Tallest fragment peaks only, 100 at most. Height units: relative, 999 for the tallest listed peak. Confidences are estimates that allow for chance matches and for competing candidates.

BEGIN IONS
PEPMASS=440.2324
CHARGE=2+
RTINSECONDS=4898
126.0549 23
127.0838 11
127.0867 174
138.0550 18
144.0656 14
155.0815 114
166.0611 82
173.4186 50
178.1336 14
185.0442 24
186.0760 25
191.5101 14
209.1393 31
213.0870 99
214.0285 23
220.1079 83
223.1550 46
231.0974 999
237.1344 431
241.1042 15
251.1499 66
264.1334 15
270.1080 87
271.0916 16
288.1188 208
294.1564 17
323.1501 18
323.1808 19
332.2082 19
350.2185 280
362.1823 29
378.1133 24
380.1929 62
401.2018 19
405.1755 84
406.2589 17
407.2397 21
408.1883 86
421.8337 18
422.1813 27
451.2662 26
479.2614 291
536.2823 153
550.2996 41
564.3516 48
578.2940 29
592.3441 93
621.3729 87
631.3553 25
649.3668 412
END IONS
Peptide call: VHIEIGPD (confidence 98%)
Formula: C39H62N10O13
Calculated monoisotopic mass: 878.4498 Da
Error: +0.5 ppm
Share of listed intensity explained: 79%
Backbone bonds with an ion: 5 of 7
Measured neutral mass: 878.450 Da
Termini: one end was not made by the enzyme
Order not shown by the fragments: V1-H2, P7-D8
Peak identities: 231.10 is y2, 288.12 is y3, 401.20 is y4, 237.13 is b2, 350.22 is b3, 479.26 is b4, 592.34 is b5, 649.37 is b6, 213.09 is y2-H2O, 270.11 is y3-H2O, 332.21 is b3-H2O, 631.36 is b6-H2O, 209.14 is a2, 451.27 is a4, 564.35 is a5, 621.37 is a6, 127.09 is internal GP-CO, 155.08 is internal GP, 223.16 is internal HI-CO, 251.15 is internal HI, 362.18 is internal HIE-H2O, 380.19 is internal HIE

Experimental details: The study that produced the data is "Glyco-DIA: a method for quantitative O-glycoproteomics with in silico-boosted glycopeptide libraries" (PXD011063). The origin of the sample is Homo sapiens. Experimental condition: material: serum; depletion: top 12 abundant proteins depleted; extract: Jacalin lectin enrichment (T/Tn glycopeptides), high-pH fractionated. Proteins were digested with trypsin. Which instrument and fragmentation? Orbitrap Fusion and HCD.